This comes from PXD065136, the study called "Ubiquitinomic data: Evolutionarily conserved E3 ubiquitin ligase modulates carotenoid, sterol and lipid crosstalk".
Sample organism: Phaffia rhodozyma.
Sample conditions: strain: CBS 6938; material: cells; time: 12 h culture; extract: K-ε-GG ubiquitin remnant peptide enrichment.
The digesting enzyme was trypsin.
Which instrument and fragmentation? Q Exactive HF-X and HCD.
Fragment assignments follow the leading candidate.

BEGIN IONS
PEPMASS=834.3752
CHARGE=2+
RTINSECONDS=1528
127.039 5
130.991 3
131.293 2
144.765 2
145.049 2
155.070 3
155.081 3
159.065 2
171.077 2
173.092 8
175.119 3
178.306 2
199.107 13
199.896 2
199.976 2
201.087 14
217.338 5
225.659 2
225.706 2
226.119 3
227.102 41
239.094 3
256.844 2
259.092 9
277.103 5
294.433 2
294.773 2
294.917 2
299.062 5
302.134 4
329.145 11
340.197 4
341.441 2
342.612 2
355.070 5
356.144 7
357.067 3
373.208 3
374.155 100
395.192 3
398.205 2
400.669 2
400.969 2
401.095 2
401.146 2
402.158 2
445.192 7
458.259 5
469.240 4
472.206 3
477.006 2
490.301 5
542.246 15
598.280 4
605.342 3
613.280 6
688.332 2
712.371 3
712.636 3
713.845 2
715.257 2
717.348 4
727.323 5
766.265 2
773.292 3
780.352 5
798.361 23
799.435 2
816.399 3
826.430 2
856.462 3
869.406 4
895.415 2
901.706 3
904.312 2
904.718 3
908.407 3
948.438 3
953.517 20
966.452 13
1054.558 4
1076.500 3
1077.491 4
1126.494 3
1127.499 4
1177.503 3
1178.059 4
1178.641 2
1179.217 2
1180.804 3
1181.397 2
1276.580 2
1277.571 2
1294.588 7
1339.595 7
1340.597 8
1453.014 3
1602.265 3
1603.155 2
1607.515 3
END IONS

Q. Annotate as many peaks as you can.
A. a2 at 173.092, b2 at 201.087, y2-H2O at 259.092, y2 at 277.103, b3 at 329.145, y3-H2O at 356.144, y3 at 374.155, int. PAPE at 395.192, y4 at 445.192, int. PK(+114.04)E at 469.240, y5 at 542.246, int. PK(+114.04)EE at 598.280, y6 at 613.280, int. PK(+114.04)EEE at 727.323, b6-NH3 at 780.352, int. PK(+114.04)EEEA at 798.361, b7-H2O at 908.407, b9 at 1126.494, b9 isotope at 1127.499, b11-H2O at 1276.580, b11-NH3 at 1277.571, b11 at 1294.588, y11 at 1339.595, y11 isotope at 1340.597

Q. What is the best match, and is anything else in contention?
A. AEQPK(+114.04)EEEAPAPEE - 99%

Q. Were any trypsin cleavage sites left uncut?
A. No site was missed.